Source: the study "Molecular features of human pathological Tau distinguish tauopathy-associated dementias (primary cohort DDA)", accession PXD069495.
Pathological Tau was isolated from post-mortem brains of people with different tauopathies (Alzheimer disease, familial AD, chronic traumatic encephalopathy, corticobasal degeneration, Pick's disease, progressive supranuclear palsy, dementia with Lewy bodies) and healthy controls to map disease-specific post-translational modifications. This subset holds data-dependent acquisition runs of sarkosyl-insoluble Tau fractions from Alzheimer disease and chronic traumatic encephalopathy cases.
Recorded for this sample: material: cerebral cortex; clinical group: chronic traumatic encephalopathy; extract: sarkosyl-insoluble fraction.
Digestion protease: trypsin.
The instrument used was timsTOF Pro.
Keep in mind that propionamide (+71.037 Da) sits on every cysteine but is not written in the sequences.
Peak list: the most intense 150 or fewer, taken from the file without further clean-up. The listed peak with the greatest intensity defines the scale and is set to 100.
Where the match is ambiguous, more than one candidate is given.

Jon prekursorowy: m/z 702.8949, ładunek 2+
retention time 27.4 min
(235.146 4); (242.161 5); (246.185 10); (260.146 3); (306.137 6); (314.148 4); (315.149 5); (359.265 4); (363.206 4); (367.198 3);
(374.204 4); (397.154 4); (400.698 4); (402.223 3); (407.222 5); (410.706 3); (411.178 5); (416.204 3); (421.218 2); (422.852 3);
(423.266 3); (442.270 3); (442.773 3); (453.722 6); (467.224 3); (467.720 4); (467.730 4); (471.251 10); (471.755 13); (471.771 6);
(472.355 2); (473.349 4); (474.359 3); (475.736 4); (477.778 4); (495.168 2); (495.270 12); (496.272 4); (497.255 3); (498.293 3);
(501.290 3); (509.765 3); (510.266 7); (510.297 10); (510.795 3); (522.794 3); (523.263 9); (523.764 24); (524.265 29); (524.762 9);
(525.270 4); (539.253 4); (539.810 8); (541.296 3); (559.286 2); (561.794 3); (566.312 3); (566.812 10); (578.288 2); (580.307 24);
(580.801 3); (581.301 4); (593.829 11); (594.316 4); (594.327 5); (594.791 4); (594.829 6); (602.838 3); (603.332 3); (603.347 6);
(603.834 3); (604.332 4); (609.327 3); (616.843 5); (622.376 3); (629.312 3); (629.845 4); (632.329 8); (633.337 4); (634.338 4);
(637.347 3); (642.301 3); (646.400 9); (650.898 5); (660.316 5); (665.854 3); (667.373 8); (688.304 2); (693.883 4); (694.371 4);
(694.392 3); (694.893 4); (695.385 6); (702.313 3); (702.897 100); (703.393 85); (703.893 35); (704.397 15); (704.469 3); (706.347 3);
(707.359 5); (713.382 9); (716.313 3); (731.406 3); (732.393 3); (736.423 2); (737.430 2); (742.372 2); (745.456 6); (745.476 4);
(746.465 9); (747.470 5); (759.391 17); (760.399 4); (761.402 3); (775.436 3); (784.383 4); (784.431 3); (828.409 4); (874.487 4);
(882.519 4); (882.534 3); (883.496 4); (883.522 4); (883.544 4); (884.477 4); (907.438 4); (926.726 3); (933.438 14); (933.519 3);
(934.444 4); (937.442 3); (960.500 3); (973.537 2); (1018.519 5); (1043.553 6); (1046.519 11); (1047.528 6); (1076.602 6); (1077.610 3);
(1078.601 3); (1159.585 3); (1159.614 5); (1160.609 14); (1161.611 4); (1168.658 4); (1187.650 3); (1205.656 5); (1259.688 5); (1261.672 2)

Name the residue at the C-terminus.
K, that is, lysine.

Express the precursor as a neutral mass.
Multiplying (m/z − 1.00728) by 2 gives a neutral mass of 1403.775 Da.

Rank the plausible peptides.
SIQGHHVCLLVK
Conf.: 0.99
Alternatives: none

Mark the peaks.
y2 246.185
y3 359.265
b8²⁺ 467.224
y4 472.355
a5 495.270
a5 13C 496.272
y8²⁺ 510.297
y8²⁺ 13C 510.795
b5 523.263
b9²⁺ 523.764
internal HVCL 524.265
internal HVCL 13C 525.270
b10²⁺ 580.307
y10-NH3²⁺ 594.316
y10²⁺ 602.838
b11²⁺ 629.845
a6 632.329
a6 13C 633.337
b6-H2O 642.301
y5 646.400
b6 660.316
prec-H2O²⁺ 693.883
prec-NH3²⁺ 694.371
prec²⁺ 702.897
prec²⁺ 13C 703.393
prec²⁺ 13C2 703.893
prec²⁺ 13C3 704.397
b7-NH3 742.372
y6 745.456
b7 759.391
b7 13C 760.399
b7 13C2 761.402
y7 882.519
y7 13C 883.522
b8 933.438
b8 13C 934.444
b9 1046.519
b9 13C 1047.528
y9 1076.602
y9 13C 1077.610
b10 1159.614
y10-NH3 1187.650